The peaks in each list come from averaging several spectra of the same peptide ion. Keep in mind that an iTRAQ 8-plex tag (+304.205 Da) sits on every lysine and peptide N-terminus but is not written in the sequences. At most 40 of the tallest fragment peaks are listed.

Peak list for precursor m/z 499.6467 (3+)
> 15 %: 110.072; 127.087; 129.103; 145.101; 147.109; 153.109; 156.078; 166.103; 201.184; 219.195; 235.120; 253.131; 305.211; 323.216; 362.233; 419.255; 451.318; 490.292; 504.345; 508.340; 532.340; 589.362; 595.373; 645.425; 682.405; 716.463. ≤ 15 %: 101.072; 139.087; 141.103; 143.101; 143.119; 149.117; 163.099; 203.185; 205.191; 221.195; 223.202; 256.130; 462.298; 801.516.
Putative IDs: {"NIIAVSSGK": "99%"}
Formula: C52[13C]14H117N17[15N]2O19; Theoretical neutral mass: 1495.9184 Da; Protein: Iron-sulfur cluster carrier protein (mrp, P0AF08); Residues: 108-116; Protein's organism: Escherichia coli; Order taken from the database: none
Peaks accounted for:
- intact tag, 305.211
- b1, 419.255
- y1, 451.318
- a2, 504.345
- y2, 508.340
- b2, 532.340
- y3, 595.373
- b3, 645.425
- y4, 682.405
- b4, 716.463

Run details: The biological material was derived from Escherichia coli. The fragmentation method was HCD.